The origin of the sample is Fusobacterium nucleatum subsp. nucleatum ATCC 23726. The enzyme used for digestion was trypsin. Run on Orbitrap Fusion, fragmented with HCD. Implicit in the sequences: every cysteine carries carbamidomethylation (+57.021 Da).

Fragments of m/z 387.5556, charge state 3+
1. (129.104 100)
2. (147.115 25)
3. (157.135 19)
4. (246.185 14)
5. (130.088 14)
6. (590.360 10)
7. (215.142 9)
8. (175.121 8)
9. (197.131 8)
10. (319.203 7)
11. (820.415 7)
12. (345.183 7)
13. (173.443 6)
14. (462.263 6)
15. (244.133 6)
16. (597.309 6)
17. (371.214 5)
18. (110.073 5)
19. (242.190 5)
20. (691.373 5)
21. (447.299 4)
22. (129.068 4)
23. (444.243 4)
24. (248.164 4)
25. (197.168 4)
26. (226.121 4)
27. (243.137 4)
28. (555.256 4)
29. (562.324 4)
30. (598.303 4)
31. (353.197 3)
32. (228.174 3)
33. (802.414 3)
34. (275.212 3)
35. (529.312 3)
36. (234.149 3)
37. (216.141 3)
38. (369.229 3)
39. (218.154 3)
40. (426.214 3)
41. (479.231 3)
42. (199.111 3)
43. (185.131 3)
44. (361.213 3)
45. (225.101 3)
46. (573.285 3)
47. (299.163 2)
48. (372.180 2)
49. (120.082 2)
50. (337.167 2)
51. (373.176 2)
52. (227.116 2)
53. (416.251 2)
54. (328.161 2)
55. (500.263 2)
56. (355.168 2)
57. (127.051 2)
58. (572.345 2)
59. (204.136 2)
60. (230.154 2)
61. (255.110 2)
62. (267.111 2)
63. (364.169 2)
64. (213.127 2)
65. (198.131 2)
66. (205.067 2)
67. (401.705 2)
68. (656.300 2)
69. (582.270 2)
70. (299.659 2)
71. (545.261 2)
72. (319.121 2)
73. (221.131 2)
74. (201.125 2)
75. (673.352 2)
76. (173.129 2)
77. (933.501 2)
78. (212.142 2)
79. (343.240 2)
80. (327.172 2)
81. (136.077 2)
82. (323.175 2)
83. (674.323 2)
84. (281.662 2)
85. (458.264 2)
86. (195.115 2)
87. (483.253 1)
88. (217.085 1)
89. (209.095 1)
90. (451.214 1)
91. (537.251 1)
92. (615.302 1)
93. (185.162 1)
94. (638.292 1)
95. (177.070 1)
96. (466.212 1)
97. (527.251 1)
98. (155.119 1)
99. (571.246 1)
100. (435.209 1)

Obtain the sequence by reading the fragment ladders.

Precursor m/z = 387.5556, charge = 3+, neutral mass = 1159.645 Da.

y ions, from the C-terminus, starting at water plus a proton (19.018):
y1 147.115: +128.097 = K
y2 248.164: +101.049 = T
y3 319.203: +71.039 = A
y4 447.299: +128.096 = K
y5 562.324: +115.025 = D
y6 691.373: +129.049 = E
y7 820.415: +129.042 = E
y8 933.501: +113.086 = L/I
Between the last y ion and the whole peptide (MH+): 227.15 = a gap consistent with A + R, or K + V

Combined: (227.15 Da)LEEDKATK. These steps give only the mass of each gap. Read L as L or I.

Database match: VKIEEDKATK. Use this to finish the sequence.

The gap of 227.15 is VK, calculated 227.163.
Whole peptide: calculated 1159.645 Da, measured 1159.645.

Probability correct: 0.99
Explained peaks:
  147.12 y1
  248.16 y2
  319.20 y3
  447.30 y4
  562.32 y5
  691.37 y6
  820.42 y7
  933.50 y8
  228.17 b2
  129.10 y1-H2O
  130.09 y1-NH3
  230.15 y2-H2O
  401.71 y7-H2O++
  355.17 internal EDK-H2O
  372.18 internal IEE
  373.18 internal EDK